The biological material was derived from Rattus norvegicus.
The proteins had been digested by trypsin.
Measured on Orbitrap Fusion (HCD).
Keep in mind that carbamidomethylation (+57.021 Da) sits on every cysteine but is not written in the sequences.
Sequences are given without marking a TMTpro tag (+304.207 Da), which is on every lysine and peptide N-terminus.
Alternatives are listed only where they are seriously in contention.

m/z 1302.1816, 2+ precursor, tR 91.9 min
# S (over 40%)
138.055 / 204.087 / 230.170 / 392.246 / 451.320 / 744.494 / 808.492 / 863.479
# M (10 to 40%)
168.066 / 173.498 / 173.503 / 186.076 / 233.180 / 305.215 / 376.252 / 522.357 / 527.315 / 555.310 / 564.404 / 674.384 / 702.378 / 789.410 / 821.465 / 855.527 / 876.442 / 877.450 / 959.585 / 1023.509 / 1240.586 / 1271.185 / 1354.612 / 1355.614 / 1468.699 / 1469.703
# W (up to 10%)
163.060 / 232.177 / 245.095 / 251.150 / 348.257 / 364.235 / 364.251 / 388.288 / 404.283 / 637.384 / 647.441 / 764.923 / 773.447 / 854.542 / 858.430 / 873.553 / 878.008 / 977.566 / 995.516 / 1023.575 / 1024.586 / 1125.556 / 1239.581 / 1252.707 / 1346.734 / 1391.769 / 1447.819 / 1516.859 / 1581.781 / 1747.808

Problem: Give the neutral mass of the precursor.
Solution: 2602.349 Da = 2 × (m/z − 1.00728).

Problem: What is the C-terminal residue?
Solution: K = lysine.

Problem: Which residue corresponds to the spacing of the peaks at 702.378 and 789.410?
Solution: The observed gap, 87.032, agrees with the residue mass of serine (S), 87.032.

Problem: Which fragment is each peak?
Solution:
ion	m/z
y1 +K	451.32
y2 +L	564.40
y4 +PM(ox)	808.49
y6 +SQ	1023.58
b1 +S	392.25
b2 +Y	555.31
b3 +F	702.38
b4 +S	789.41
b5 +S	876.44
b6 +F	1023.51
b8 +TD	1239.58
b9 +D	1354.61
y3-CH4SO	647.44
y4-CH4SO	744.49
y6-CH4SO	959.59
y11-CH4SO	1516.86
b5-H2O	858.43
a1	364.25
a2	527.32
a3	674.38
a6	995.52
tag ion	305.22
b5 M+1	877.45
y6 M+1	1024.59
b9 M+1	1355.61

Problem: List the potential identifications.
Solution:
* SYFSSFTDDIISQPM(ox)LK (very strong)